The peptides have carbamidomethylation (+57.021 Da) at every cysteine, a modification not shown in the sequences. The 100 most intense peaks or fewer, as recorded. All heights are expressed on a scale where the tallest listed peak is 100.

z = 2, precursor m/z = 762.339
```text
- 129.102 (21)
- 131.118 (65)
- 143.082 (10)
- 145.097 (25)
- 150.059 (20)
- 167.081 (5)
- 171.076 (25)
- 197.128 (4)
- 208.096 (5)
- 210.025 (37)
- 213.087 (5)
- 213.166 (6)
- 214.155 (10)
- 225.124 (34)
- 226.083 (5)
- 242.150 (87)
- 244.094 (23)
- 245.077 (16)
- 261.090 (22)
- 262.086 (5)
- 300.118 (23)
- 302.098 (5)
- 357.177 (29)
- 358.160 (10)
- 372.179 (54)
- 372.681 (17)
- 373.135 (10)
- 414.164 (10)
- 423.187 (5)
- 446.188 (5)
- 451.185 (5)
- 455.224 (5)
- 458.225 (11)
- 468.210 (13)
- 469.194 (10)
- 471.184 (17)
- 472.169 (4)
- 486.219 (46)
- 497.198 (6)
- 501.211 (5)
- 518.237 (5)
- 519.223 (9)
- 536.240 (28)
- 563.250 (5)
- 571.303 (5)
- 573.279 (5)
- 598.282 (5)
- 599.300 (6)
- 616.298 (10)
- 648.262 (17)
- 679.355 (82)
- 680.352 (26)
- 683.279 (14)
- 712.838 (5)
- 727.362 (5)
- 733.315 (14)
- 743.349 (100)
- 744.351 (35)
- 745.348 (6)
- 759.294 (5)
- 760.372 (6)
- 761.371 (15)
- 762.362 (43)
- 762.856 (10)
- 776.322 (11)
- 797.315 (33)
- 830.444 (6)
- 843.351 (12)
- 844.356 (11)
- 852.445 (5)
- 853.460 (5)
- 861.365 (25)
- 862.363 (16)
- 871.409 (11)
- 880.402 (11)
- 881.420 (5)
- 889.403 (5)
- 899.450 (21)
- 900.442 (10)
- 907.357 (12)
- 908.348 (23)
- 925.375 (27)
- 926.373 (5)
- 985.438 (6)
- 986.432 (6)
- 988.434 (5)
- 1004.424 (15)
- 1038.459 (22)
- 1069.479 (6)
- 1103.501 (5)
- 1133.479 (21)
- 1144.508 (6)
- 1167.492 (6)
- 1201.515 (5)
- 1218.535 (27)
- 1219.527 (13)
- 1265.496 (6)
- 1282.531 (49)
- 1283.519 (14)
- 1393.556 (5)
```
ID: LQDEIQNM[Oxidation]KEEM (99%)
Modified residues: oxidation on M8
Molecular formula: C61H102N16O25S2
Calculated mass: 1522.6643 Da
Intensity explained: 37%
Cleavages seen: 8 of 11
Species: Homo sapiens
Order not shown by the fragments: L1-Q2, K9-E11
Annotation:
150.059	y1
536.240	y4
683.279	y5
797.315	y6
925.375	y7
1038.459	y8
1167.492	y9
1282.531	y10
242.150	b2
357.177	b3
486.219	b4
599.300	b5
727.362	b6
988.434	b8
261.090	y2-H2O
733.315	y6-CH4SO
907.357	y7-H2O
908.348	y7-NH3
1103.501	y9-CH4SO
1218.535	y10-CH4SO
1265.496	y10-NH3
1393.556	y11-NH3
225.124	b2-NH3
468.210	b4-H2O
469.194	b4-NH3
214.155	a2
458.225	a4
358.160	internal DEI
373.135	internal QDE
518.237	internal QNM[Oxidation]K
519.223	internal NM[Oxidation]KE
926.373	y7 isotope

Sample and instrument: Species: Homo sapiens. The sample: material: lung tissue; clinical group: lung adenocarcinoma tumor; method: nanoLC-MS/MS, Q Exactive Plus, data-dependent, label-free. Dissociation method: HCD.